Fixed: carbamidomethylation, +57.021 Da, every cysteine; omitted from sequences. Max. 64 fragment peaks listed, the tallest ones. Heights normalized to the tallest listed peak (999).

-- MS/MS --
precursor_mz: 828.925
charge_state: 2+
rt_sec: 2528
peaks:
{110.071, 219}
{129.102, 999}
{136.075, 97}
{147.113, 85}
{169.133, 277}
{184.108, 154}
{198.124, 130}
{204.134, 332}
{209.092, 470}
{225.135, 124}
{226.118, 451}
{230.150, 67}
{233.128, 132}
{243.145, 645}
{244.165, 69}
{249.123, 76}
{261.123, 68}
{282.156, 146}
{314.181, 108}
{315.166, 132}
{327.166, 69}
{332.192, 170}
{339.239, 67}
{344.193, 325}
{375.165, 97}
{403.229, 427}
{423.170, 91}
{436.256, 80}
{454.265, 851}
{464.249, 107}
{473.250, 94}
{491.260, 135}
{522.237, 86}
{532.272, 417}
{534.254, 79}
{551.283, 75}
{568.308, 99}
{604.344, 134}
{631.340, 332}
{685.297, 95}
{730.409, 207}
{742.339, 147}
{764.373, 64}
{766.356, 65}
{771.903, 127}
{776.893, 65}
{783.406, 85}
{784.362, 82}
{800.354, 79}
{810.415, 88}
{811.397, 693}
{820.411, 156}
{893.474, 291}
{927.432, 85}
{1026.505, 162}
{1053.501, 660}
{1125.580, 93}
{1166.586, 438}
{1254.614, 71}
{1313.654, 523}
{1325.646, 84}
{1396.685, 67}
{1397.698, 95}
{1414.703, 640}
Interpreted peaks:
ion	m/z
y1-H2O	129.10
y9	1053.50
b2	243.15
y12	1414.70
y11	1313.65
b2-NH3	226.12
y10	1166.59
y4	403.23
y5	532.27
y2	204.13
y6	631.34
b3	344.19
y8	893.47
y7	730.41
y3	332.19
b8	1026.51
prec-NH3^2	820.41
b4	491.26
b5	604.34
y3-NH3	315.17
y13^2	771.90
b2-H2O	225.14
y3-H2O	314.18
immonium Y	136.08
y12-H2O iso1	1397.70
b4-H2O	473.25
b9	1125.58
int CYV	423.17
int TFLC	522.24
b7	927.43
y1	147.11
b11	1325.65
int TF	249.12
b10	1254.61
b3-NH3	327.17
y12-H2O	1396.69
int KT	230.15
b6	764.37
Hits: {"NKTFLCYVVEAQGK": "99%"}
Molecular formula: C74H117N19O22S; Calculated mass: 1655.8341 Da; Matched intensity: 67%; Bond coverage: 13 of 13; Source protein: C->U-editing enzyme APOBEC-2 (APOBEC2, Q9Y235); Residues: 66-79; Protein's organism: Homo sapiens

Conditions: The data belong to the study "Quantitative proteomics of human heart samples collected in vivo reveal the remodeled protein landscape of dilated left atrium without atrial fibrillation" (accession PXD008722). The sample is from Homo sapiens. Recorded for this sample: material: right atrium biopsy; clinical group: mitral valve regurgitation; fraction: 5. Digestion enzyme: trypsin. Measured on Q Exactive (HCD).